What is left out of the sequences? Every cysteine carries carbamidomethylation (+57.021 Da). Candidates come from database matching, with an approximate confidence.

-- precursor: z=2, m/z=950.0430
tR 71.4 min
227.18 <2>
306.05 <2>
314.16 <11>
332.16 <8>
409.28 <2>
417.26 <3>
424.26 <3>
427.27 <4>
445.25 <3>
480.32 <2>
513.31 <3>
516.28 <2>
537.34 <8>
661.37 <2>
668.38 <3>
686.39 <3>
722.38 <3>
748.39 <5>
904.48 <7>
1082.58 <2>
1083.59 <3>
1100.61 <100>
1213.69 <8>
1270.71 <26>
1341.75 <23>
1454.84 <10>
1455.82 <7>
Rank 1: MSLLLAGLPVGVSGTTINR - very strong
PTMs: none
Elemental formula: C83H147N23O25S
Calculated monoisotopic mass: 1898.0659 Da
Precursor mass error: +2.9 ppm
Cleavages seen: 9 of 18
From protein: Thiolase (pcaF, Q2YKP8)
Protein positions: 70-88
Measured neutral mass: 1898.071 Da
Peak annotations:
661.37 → y6
748.39 → y7
904.48 → y9
1100.61 → y11
1213.69 → y12
1270.71 → y13
1341.75 → y14
1454.84 → y15
332.16 → b3
445.25 → b4
686.39 → b7
1082.58 → y11-H2O
1083.59 → y11-NH3
668.38 → b7-H2O
417.26 → a4
227.18 → internal LL

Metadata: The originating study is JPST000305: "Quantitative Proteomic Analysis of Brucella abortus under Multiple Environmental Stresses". Sample from Brucella abortus. Sample conditions: strain: 104-M; material: cells. Proteolysis: trypsin. The peptides were measured on Q Exactive.